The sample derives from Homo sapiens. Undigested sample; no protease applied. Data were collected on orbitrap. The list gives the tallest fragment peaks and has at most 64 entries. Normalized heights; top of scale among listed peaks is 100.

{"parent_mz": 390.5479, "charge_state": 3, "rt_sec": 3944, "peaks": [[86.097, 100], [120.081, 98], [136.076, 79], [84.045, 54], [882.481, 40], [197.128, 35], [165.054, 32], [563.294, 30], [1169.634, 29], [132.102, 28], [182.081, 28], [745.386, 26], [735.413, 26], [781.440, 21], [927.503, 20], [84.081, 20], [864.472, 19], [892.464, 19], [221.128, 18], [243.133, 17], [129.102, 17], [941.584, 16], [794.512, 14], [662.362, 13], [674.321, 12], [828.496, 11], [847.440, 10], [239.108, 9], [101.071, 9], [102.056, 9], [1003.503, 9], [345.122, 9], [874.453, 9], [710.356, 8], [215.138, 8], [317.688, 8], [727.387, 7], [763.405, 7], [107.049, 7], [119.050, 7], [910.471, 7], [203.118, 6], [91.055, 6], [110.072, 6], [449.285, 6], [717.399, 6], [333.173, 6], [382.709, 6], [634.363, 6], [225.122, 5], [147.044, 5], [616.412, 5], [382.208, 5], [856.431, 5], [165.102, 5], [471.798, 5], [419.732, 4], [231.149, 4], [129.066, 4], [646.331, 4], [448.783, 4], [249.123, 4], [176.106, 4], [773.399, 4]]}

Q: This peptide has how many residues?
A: It contains 9 residues.

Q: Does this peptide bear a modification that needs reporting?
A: No.

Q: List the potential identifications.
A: RYKDVTFQL
Confidence in the match: 99%
Other candidates: nothing close

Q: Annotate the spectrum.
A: 132.102 -> y1 | 563.294 -> b4 | 662.362 -> b5 | 763.405 -> b6 | 382.208 -> b6(2+) | 910.471 -> b7 | 243.133 -> y2-NH3 | 745.386 -> b6-H2O | 892.464 -> b7-H2O | 634.363 -> a5 | 735.413 -> a6 | 882.481 -> a7 | 1169.634 -> precursor | 221.128 -> internal-TF-CO | 249.123 -> internal-TF | 84.045 -> imm(Q-NH3) | 84.081 -> imm(K-NH3) | 86.097 -> imm(L/I) | 101.071 -> imm(Q) | 120.081 -> imm(F) | 136.076 -> imm(Y)

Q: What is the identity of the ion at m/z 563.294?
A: The signal at m/z 563.294 corresponds to b4, namely the first 4 residues (RYKD), charge 1+.

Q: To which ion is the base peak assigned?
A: m/z 86.097 is imm(L/I): the immonium ion of leucine or isoleucine.